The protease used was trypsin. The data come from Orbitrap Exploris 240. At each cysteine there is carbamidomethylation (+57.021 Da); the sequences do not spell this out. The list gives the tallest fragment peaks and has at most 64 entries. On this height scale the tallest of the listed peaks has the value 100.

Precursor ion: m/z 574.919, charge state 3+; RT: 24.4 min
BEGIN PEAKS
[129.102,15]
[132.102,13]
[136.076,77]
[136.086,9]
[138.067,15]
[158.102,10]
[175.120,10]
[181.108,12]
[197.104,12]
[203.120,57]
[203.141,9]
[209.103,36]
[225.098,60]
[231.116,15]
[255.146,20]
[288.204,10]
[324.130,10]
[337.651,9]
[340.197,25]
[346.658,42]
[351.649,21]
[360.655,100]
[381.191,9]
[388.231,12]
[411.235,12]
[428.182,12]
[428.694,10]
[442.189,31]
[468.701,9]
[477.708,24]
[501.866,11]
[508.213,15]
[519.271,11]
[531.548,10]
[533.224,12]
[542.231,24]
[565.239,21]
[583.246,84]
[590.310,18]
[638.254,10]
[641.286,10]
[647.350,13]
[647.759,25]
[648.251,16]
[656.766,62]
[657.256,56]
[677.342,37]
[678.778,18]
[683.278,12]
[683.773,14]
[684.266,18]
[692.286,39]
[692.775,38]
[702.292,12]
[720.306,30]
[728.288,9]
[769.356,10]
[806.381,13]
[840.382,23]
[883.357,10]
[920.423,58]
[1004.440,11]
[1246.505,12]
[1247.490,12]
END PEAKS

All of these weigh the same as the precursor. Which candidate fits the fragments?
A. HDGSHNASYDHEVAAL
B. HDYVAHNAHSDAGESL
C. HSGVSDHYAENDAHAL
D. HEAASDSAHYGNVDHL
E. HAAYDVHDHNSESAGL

Option C, HSGVSDHYAENDAHAL.

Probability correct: 0.99
Identified fragments:
- y1, 132.102
- Y immonium, 136.076
- int. AH-CO, 181.108
- a2, 197.104
- y2, 203.141
- int. AH, 209.103
- b2, 225.098
- int. DAH, 324.130
- y3, 340.197
- b7-H2O++, 351.649
- b7++, 360.655
- b4, 381.191
- y4, 411.235
- b8++, 442.189
- b9-H2O++, 468.701
- b9++, 477.708
- b10-H2O++, 533.224
- b10++, 542.231
- b6-H2O, 565.239
- b6, 583.246
- b12-H2O++, 647.759
- b12-NH3++, 648.251
- b12++, 656.766
- b13-H2O++, 683.278
- b13-NH3++, 683.773
- b13++, 692.286
- b7-H2O, 702.292
- b7, 720.306
- y7, 769.356
- y8, 840.382
- b8, 883.357